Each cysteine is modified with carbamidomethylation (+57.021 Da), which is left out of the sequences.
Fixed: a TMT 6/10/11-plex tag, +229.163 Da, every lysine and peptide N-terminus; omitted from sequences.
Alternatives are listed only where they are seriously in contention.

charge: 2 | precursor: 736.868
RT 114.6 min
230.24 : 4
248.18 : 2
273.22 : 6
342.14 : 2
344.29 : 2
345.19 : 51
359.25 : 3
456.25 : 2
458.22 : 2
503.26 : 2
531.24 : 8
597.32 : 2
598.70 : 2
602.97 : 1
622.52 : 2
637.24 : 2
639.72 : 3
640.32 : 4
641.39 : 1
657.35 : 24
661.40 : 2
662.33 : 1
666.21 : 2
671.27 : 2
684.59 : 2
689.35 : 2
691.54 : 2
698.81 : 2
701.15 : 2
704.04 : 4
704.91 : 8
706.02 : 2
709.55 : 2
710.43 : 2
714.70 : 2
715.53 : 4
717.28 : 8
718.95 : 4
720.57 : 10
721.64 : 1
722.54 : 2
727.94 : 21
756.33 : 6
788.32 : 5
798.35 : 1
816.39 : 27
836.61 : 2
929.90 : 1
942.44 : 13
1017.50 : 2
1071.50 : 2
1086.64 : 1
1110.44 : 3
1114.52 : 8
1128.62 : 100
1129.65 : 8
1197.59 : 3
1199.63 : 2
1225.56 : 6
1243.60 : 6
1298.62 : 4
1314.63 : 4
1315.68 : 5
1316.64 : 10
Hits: {"N(+0.98)GEWVPSNPSR": "very high"}
Formula: C61[13C]4H98N17[15N]O21 | Matched intensity: 69% | Residues whose order the peaks leave open: G2-E3, P6-N8, P9-S10
Fragment matches: 342.14 -> y3-NH3, 345.19 -> b1, 359.25 -> y3, 531.24 -> b3, 640.32 -> y6-NH3, 641.39 -> y6-NH3 isotope, 657.35 -> y6, 717.28 -> b4, 727.94 -> precursor-H2O++, 756.33 -> y7, 788.32 -> a5, 816.39 -> b5, 942.44 -> y8, 1110.44 -> y10-H2O, 1114.52 -> b8, 1128.62 -> y10, 1129.65 -> y10 isotope, 1298.62 -> b10

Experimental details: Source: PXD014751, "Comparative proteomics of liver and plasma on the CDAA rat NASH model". Organism: Rattus norvegicus. Experimental condition: strain: Han Wistar (RjHan:WI); time: 12 weeks on diet; diet: CDAA and CSAA animals mixed in one TMT plex. Proteolysis was carried out with trypsin. Peptides were fragmented with CID and the spectra were recorded on Orbitrap Fusion Lumos. Expect fragment mass errors of up to 0.5 m/z.